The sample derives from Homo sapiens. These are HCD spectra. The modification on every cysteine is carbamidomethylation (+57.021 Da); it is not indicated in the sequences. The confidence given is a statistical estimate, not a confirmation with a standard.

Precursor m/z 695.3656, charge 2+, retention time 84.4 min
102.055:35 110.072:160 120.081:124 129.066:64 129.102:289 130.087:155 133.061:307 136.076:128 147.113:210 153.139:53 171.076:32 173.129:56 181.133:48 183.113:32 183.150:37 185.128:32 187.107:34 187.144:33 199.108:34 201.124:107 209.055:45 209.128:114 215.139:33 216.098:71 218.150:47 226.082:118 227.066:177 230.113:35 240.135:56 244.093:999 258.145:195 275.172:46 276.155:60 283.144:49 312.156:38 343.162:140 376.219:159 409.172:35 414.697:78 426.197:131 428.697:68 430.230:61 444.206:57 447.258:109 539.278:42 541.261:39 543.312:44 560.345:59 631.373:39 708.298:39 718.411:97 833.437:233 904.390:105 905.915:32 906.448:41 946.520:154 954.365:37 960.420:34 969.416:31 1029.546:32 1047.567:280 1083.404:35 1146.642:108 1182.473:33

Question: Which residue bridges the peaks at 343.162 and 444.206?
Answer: The peaks are 101.044 apart, matching threonine (T) with residue mass 101.048.

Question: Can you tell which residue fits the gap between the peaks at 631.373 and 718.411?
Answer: Between the peaks lies a gap of 87.038, matching serine (S), for which the residue mass is 87.032.

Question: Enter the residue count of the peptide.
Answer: 13 residues long.

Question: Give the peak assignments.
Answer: y1-18 = 129.102, y1-17 = 130.087, y1 = 147.113, int VT-28 = 173.129, int VT-18 = 183.113, int AL = 185.128, int TI-28 = 187.144, int VT = 201.124, int TI = 215.139, a2 = 216.098, b2-18 = 226.082, b2-17 = 227.066, int TQ = 230.113, b2 = 244.093, y2-17 = 258.145, y2 = 275.172, b3 = 343.162, y3 = 376.219, b4-18 = 426.197, y4-17 = 430.230, b4 = 444.206, y4 = 447.258, b5-18 = 539.278, y5-17 = 543.312, y5 = 560.345, y6 = 631.373, y7 = 718.411, y8 = 833.437, y9 = 946.520, y10 = 1047.567, y11 = 1146.642

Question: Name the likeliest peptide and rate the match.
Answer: DQVTIDSALATQK (0.99)

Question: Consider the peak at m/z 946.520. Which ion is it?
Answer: The signal at m/z 946.520 is annotated y9: the last 9 residues (IDSALATQK), charge 1+.

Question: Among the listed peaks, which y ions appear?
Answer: y1, y2, y3, y4, y5, y6, y7, y8, y9, y10 and y11.

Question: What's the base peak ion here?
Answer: m/z: 244.093 | Ion: b2 | Description: the first 2 residues (DQ), charge 1+

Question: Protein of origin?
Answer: Isocitrate dehydrogenase [NADP], mitochondrial (IDH2, P48735), residues 94 to 106.